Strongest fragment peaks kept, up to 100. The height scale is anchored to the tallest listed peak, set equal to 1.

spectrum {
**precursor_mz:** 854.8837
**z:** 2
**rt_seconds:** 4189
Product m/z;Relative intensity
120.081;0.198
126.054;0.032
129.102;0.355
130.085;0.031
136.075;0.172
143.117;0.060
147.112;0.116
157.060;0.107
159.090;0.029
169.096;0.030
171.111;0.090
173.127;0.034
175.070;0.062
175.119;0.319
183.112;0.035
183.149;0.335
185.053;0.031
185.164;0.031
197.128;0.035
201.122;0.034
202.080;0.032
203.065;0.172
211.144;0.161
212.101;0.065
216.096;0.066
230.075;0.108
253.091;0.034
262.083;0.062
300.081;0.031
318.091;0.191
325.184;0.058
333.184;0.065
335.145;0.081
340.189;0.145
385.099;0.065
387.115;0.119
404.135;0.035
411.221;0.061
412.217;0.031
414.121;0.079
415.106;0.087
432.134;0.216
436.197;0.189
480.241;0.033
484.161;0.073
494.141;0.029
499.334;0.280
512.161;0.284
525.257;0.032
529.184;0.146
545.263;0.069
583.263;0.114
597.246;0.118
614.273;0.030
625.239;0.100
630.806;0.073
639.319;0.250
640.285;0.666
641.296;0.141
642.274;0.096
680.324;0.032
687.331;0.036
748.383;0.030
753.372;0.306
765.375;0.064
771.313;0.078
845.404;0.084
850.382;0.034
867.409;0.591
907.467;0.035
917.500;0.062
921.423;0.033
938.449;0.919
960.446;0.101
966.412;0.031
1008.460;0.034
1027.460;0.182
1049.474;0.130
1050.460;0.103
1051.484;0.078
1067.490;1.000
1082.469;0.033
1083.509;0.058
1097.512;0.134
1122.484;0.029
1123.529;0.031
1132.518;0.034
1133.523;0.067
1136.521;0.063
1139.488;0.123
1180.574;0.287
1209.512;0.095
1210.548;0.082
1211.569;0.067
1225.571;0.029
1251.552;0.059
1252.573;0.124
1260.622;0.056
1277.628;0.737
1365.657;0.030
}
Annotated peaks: y1 +R at 175.119, y2 +C(cam) at 335.145, y3 +T at 436.197, y4 +F at 583.263, y5 +G at 640.285, y6 +L at 753.372, y7 +N at 867.409, y8 +A at 938.449, y9 +E at 1067.490, y10 +I at 1180.574, y11 +P at 1277.628, y11++ at 639.319, b2 +SD at 203.065, b3 +D at 318.091, b4 +N at 432.134, b5 +P at 529.184, b6 +I at 642.274, b7 +E at 771.313, y7-NH3 at 850.382, y8-NH3 at 921.423, y9-H2O at 1049.474, y9-NH3 at 1050.460, y11-NH3++ at 630.806, y12-H2O++ at 687.331, b2-H2O at 185.053, b3-H2O at 300.081, b4-H2O at 414.121, b4-NH3 at 415.106, b5-NH3 at 512.161, b6-NH3 at 625.239, a2 at 175.070, a6 at 614.273, internal LG-CO at 143.117, internal LG at 171.111, internal PI-CO at 183.149, internal DN-CO at 202.080, internal PI at 211.144, internal NP at 212.101, internal DN at 230.075, internal TC(cam) at 262.083, internal NPI at 325.184, internal PIEA at 411.221, F immonium at 120.081
What it could be:
#1 SDDNPIEANLGFTC(cam)R, probability 99%
PTMs: carbamidomethylation on C14; Molecular formula: C70H109N21O27S; Monoisotopic mass: 1707.7522 Da; Mass error: +0.4 ppm; Matched intensity: 67%; Bond coverage: 13 of 14; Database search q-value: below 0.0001; Species: Nasonia vitripennis; Neutral mass: 1707.753 Da; Order taken from the database: S1-D2

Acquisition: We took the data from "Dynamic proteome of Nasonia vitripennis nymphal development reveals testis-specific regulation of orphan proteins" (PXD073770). Material from Nasonia vitripennis was analysed. The proteins had been digested by trypsin. Data were collected on Q Exactive HF.